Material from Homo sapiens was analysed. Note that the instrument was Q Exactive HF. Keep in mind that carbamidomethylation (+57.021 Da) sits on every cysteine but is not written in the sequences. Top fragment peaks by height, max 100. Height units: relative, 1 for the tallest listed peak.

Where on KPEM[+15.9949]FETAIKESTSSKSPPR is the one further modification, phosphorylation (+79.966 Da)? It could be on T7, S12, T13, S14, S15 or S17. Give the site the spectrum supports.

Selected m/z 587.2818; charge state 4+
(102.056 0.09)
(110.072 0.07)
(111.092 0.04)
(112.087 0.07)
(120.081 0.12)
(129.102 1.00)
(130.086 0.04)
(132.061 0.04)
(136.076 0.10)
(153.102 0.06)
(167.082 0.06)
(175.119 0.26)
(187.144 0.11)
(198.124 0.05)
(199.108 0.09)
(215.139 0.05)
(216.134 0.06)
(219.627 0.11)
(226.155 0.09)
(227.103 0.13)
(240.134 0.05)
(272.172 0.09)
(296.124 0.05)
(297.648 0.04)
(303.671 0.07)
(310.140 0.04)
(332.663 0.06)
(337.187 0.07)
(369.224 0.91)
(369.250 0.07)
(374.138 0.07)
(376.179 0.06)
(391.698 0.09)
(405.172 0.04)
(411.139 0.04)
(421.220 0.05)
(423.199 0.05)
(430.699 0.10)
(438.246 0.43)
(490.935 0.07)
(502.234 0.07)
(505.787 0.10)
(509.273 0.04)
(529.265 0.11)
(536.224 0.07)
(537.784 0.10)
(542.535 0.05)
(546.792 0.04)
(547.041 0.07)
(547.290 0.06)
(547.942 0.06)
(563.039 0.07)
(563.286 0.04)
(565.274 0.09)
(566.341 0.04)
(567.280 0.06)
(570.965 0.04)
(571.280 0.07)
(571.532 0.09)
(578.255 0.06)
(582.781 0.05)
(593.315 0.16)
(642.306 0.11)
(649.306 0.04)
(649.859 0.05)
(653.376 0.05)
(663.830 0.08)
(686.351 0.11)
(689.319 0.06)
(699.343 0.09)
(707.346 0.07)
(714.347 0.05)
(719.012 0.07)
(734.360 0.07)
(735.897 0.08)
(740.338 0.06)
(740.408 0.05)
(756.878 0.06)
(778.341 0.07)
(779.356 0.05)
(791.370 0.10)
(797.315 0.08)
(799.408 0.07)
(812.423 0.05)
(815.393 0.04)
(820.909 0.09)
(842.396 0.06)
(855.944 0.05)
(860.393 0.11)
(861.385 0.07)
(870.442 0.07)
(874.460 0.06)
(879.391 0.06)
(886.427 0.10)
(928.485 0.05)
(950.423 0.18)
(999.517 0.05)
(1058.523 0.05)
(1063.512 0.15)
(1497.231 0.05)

With the modification on S17 there is a fit to y5++ at 332.663 and y4+ at 536.224; with it on S15 there is not. For y5++ at 332.663, y6++ at 376.179 and y4+ at 536.224, S17 gives a match and placement on S14 gives none. When tested against y5++ at 332.663, y6++ at 376.179 and y4+ at 536.224, the placement at S17 holds and the placement at T13 does not. It sits on S17: KPEM[+15.9949]FETAIKESTSSKS[+79.9663]PPR.

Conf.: 99%
Matched peaks: Imm-E (102.056); Imm-R-NH3 (112.087); Imm-F (120.081); y1+ (175.119); SK-H2O internal (198.124); PE-CO internal (199.108); SK internal (216.134); y4-H3PO4++ (219.627); b2+ (226.155); PE internal (227.103); y2+ (272.172); y5++ (332.663); b3-H2O+ (337.187); y3+ (369.224); PEM[+15.9949] internal (374.138); y6++ (376.179); y4-H3PO4+ (438.246); b4+ (502.234); y10-H3PO4++ (529.265); y4+ (536.224); y5-H3PO4+ (566.341); precursor-CH4SO++++ (571.280); precursor-CH4SO++++ 13C (571.532); y10++ (578.255); precursor-H2O++++ (582.781); y11-H3PO4++ (593.315); y11++ (642.306); b5+ (649.306); y12-H3PO4++ (649.859); y6-H3PO4+ (653.376); b6-CH4SO+ (714.347); y13++ (734.360); y14-H3PO4++ (735.897); y7-H3PO4+ (740.408); b6+ (778.341); b6+ 13C (779.356); b7-CH4SO+ (815.393); b7-H2O+ (861.385); b7+ (879.391); b8-CH4SO+ (886.427); y9-H3PO4+ (928.485); b8+ (950.423); b9-CH4SO+ (999.517); b9+ (1063.512)